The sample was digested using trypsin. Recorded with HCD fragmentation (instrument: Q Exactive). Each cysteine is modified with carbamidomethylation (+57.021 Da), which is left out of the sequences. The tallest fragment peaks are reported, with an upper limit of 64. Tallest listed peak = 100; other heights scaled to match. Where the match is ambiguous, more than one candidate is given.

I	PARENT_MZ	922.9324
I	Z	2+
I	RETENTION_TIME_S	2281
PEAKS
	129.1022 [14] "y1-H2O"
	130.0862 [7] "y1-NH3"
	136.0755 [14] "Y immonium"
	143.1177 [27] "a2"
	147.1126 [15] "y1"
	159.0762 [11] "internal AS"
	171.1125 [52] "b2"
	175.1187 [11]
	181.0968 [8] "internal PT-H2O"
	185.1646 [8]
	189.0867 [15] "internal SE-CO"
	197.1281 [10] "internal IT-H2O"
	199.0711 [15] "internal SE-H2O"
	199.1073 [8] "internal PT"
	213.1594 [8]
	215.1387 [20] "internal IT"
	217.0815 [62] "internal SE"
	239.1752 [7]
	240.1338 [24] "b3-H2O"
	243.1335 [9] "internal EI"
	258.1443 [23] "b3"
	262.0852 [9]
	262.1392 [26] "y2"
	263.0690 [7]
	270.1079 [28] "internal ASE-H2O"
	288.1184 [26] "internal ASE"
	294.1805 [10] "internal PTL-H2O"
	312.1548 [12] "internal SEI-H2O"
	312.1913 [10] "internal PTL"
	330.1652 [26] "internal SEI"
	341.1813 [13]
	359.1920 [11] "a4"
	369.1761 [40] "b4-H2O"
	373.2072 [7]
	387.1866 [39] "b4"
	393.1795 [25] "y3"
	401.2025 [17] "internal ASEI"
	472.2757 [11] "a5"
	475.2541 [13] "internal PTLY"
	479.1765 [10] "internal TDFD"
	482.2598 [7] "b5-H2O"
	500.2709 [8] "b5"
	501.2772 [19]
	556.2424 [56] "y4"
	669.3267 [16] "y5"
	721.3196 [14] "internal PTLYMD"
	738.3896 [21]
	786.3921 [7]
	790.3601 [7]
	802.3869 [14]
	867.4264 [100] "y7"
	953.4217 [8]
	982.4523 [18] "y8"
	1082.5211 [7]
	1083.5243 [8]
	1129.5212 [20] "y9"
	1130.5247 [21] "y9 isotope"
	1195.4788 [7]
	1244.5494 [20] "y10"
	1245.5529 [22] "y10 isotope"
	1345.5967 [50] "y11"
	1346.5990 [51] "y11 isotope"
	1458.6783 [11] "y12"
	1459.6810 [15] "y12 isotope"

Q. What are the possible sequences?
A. VASEITDFDPTLYMDK [near certain, 99%]

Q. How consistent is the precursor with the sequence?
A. With a calculated m/z of 922.9348, the error comes to -2.6 ppm.